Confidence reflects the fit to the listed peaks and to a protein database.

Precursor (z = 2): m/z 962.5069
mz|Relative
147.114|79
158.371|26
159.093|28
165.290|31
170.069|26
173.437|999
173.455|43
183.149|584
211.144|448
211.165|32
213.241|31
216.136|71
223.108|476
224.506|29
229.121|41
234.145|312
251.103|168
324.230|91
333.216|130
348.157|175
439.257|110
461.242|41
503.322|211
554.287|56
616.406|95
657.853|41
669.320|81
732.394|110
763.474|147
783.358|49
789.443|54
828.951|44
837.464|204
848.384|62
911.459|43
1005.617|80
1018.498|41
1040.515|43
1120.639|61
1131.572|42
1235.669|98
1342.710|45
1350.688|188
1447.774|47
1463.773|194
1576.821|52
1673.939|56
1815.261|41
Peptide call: SYPILDDDNKFLGLVSK, 99%
Modified residues: none; Chemical formula: C88H138N20O28; Calculated monoisotopic mass: 1922.9989 Da; Error: +0.2 ppm; Bonds covered: 13 of 16; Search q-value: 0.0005; Protein match: inorganic diphosphatase (ppaC, Q18D73); Protein positions: 271-287; Measured neutral mass: 1922.999 Da
Labelled peaks:
183.149	internal PI-CO
223.108	a2
211.144	internal PI
234.145	y2
503.322	y5
837.464	y15²⁺
1463.773	y13
1350.688	y12
348.157	b3
251.103	b2
763.474	y7
333.216	y3
732.394	y13²⁺
439.257	internal PILD
1235.669	y11
616.406	y6
324.230	internal PIL
1005.617	y9
147.114	y1
216.136	y2-H2O
1120.639	y10
554.287	internal PILDD
828.951	y15-NH3²⁺
461.242	b4
229.121	internal LD

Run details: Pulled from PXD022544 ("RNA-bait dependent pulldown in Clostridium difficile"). The specimen is from Clostridioides difficile 630. Sample details: strain: 630; material: cell lysate; extract: RNA-bait pull-down eluate (streptavidin beads). The enzyme used for digestion was trypsin. Precursors were fragmented using HCD; instrument: Orbitrap Fusion.